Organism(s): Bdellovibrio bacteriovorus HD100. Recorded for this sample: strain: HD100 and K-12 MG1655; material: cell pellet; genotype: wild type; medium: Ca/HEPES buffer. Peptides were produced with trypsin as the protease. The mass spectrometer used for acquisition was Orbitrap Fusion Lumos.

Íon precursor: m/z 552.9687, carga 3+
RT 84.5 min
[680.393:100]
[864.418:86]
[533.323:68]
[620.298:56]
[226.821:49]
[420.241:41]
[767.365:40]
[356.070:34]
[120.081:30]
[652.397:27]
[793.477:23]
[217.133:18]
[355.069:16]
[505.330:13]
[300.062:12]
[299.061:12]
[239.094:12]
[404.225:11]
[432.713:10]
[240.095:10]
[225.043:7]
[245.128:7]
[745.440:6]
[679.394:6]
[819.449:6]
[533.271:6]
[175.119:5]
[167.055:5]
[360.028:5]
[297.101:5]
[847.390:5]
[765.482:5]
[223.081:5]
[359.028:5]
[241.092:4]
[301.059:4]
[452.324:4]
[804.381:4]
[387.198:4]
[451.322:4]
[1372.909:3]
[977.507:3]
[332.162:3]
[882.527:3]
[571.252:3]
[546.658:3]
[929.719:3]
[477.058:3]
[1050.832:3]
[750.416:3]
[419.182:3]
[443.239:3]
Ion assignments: {"120.081": "imm F", "175.119": "y1", "217.133": "internal PF-28", "245.128": "internal PF", "332.162": "internal PFS", "387.198": "y3-17", "404.225": "y3", "420.241": "b1", "432.713": "y7^2+", "505.330": "a2", "533.271": "y4", "533.323": "b2", "620.298": "y5", "652.397": "a3", "680.393": "b3", "765.482": "a4", "767.365": "y6", "793.477": "b4", "847.390": "y7-17", "864.418": "y7", "977.507": "y8"}
Shortlist:
1) [+304.2071]-DLFLPFSEQTR (prob. 99%)
Precursor error: -0.1 ppm
Intensity explained: 70%
Cleavages seen: 9 of 10
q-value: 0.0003
Protein: Nucleic acid binding protein (Bd1395, Q6MN66)
Residues: 95-105
Precursor neutral mass: 1655.884 Da
Residues the ladder does not order: Q9-T10